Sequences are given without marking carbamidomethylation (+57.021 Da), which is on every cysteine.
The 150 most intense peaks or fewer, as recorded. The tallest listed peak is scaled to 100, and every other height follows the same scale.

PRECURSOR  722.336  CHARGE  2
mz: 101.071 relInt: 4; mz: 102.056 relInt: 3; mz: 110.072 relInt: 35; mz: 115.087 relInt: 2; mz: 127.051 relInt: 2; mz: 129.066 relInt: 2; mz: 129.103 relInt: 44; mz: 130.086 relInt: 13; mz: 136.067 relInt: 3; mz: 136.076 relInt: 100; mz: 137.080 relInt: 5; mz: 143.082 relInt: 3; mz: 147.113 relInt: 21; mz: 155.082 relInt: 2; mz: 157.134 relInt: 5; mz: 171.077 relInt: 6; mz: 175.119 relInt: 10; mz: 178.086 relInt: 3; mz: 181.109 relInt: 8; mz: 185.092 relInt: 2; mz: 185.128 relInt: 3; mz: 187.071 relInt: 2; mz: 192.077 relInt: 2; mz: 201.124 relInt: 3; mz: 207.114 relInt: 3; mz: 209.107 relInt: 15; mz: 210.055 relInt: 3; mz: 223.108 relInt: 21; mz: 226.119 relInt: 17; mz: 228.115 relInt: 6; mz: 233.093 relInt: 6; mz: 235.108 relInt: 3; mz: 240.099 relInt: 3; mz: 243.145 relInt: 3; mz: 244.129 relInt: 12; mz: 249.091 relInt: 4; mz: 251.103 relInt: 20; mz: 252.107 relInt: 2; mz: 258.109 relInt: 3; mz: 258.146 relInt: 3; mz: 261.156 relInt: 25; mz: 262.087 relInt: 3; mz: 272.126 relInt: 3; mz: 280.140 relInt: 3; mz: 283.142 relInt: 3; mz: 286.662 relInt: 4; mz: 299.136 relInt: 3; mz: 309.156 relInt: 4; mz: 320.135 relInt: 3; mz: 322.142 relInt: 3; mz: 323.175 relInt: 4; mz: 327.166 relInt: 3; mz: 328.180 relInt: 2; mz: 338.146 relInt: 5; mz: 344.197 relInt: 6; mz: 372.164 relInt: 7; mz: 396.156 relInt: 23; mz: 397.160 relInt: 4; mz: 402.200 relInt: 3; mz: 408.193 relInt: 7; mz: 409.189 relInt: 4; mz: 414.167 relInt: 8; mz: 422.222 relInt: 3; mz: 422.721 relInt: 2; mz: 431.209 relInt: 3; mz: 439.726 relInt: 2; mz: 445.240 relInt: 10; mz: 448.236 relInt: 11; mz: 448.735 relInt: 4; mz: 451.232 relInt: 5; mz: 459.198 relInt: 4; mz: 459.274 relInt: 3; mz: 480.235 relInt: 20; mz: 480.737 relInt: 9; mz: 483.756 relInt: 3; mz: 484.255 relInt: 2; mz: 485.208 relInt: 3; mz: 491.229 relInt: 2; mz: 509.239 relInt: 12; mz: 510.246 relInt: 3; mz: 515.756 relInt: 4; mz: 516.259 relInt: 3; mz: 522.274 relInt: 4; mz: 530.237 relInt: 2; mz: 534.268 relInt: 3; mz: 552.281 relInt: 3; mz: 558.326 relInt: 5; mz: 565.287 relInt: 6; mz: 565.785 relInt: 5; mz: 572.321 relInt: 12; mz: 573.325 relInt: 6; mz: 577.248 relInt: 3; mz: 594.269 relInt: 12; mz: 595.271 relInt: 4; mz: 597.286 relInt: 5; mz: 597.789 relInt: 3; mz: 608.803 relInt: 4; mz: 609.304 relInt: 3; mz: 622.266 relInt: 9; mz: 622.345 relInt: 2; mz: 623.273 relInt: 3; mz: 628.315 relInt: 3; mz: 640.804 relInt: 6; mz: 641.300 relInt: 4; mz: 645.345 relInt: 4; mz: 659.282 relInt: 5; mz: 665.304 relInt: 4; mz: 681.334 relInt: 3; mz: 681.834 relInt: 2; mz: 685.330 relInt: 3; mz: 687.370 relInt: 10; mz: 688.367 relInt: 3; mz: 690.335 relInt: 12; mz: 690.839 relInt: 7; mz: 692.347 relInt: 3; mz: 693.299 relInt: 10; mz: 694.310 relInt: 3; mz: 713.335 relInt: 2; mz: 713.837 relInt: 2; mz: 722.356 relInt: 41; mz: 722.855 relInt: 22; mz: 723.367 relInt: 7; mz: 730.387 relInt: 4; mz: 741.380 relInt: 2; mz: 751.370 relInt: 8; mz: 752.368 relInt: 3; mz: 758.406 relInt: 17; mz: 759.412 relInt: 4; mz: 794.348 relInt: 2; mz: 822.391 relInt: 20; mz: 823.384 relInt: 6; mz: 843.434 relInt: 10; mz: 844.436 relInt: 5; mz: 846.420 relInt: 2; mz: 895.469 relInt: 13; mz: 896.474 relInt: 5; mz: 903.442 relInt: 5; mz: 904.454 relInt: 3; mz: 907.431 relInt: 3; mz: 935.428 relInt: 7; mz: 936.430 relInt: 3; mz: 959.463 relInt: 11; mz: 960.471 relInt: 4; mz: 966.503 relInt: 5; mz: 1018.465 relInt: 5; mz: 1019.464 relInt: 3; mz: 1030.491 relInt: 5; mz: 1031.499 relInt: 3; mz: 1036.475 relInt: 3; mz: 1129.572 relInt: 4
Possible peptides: {"YSYAHAEITM[Oxidation]NK": "secure"}
Modified residues: oxidation on M10; Chemical formula: C63H94N16O21S; Theoretical neutral mass: 1442.6500 Da; Source protein: NADH dehydrogenase [ubiquinone] flavoprotein 3, mitochondrial (nduv-3, Q95XG6); Location: 53-64; Protein's organism: Caenorhabditis elegans; Observed mass: 1442.657 Da; Stretches of unproven order: E7-I8
What each peak is: 102.056 = Imm-E, 110.072 = Imm-H, 129.103 = y_1-H2O, 130.086 = y_1-NH3, 136.076 = Imm-Y, 137.080 = Imm-Y isotope, 147.113 = y_1, 207.114 = internal YA-CO, 223.108 = a_2, 233.093 = b_2-H2O, 235.108 = internal YA, 243.145 = y_2-H2O, 244.129 = y_2-NH3, 249.091 = internal TM[Oxidation], 251.103 = b_2, 252.107 = b_2 isotope, 261.156 = y_2, 262.087 = internal M[Oxidation]N, 280.140 = internal AHA, 322.142 = internal SYA, 338.146 = b_6-H2O++, 396.156 = b_3-H2O, 397.160 = b_3-H2O isotope, 408.193 = y_3, 414.167 = b_3, 445.240 = y_4-CH4SO, 448.236 = y_8-CH4SO++, 448.735 = y_8-CH4SO++ isotope, 451.232 = internal HAEI, 459.198 = internal SYAH, 480.235 = y_8++, 480.737 = y_8++ isotope, 483.756 = y_9-CH4SO++, 484.255 = y_9-CH4SO++ isotope, 485.208 = b_4, 491.229 = y_4-H2O, 509.239 = y_4, 510.246 = y_4 isotope, 515.756 = y_9++, 516.259 = y_9++ isotope, 558.326 = y_5-CH4SO, 565.287 = y_10-CH4SO++, 565.785 = y_10-CH4SO++ isotope, 594.269 = a_5, 595.271 = a_5 isotope, 597.286 = y_10++, 597.789 = y_10++ isotope, 608.803 = y_11-CH4SO++, 609.304 = y_11-CH4SO++ isotope, 622.266 = b_5, 623.273 = b_5 isotope, 640.804 = y_11++, 641.300 = y_11++ isotope, 665.304 = a_6, 687.370 = y_6-CH4SO, 690.335 = parent-CH4SO++, 690.839 = parent-CH4SO++ isotope, 693.299 = b_6, 713.335 = parent-H2O++, 713.837 = parent-H2O++ isotope, 751.370 = y_6, 752.368 = y_6 isotope, 758.406 = y_7-CH4SO, 759.412 = y_7-CH4SO isotope, 895.469 = y_8-CH4SO, 896.474 = y_8-CH4SO isotope, 907.431 = a_8, 935.428 = b_8, 936.430 = b_8 isotope, 959.463 = y_8, 960.471 = y_8 isotope, 966.503 = y_9-CH4SO, 1018.465 = b_9-H2O, 1019.464 = b_9-H2O isotope, 1030.491 = y_9, 1031.499 = y_9 isotope, 1036.475 = b_9, 1129.572 = y_10-CH4SO

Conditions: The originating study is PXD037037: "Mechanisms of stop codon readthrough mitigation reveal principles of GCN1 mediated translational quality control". Organisms in this study: Caenorhabditis elegans and Homo sapiens. The digesting enzyme was trypsin. MS/MS on Q Exactive HF, fragmentation by HCD.